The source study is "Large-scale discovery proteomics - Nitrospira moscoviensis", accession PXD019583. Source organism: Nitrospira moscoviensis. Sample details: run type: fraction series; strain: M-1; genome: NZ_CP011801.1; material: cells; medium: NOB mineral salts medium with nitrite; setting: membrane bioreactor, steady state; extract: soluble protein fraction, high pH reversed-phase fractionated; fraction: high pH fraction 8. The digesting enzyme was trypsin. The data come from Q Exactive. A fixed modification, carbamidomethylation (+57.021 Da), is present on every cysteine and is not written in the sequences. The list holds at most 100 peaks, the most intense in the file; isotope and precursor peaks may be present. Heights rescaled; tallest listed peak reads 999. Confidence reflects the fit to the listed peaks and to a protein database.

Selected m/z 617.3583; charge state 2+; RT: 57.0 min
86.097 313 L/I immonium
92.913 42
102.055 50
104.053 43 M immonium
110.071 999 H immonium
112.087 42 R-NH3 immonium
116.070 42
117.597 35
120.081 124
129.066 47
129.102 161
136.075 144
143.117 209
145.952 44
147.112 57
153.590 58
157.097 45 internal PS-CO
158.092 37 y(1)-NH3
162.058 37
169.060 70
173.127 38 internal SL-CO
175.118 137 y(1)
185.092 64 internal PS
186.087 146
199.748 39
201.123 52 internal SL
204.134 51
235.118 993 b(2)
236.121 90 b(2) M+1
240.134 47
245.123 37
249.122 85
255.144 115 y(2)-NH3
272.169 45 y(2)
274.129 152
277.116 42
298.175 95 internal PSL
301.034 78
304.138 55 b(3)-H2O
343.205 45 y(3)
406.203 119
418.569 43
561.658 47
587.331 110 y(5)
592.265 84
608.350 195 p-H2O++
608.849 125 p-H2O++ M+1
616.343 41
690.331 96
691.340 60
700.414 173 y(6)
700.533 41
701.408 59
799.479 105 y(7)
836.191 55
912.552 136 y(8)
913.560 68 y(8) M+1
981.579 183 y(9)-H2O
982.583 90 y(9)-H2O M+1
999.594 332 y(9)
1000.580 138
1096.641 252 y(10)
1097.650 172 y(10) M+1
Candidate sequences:
1. HPSLVLMLAPR 99%
PTMs: none | Elemental formula: C56H96N16O13S | Theoretical neutral mass: 1232.7063 Da | Precursor error: -3.5 ppm | Share of listed intensity explained: 67% | Bonds covered: 9 of 10 | From protein: 3-deoxy-D-manno-octulosonic acid transferase (waaA, A0A0K2GG61) | Taxon: Nitrospira moscoviensis | Observed mass: 1232.702 Da